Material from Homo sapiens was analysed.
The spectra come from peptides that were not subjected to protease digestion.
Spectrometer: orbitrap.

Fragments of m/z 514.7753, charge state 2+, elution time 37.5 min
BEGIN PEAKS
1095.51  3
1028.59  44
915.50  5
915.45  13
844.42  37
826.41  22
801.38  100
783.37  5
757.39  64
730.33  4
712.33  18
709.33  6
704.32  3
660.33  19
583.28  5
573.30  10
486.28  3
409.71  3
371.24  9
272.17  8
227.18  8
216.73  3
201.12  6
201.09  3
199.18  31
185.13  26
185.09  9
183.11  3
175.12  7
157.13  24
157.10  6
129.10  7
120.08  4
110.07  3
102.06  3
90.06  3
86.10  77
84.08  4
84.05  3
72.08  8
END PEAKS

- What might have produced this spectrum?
  IASPSSDVPR, probability 0.99

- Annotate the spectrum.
  72.08 Imm-V | 86.10 Imm-L/I | 157.10 int SP-CO | 157.13 a2 | 175.12 y1 | 185.09 int SP | 185.13 b2 | 272.17 y2 | 371.24 y3 | 573.30 y5 | 660.33 y6 | 826.41 y8-H2O | 844.42 y8 | 915.45 y9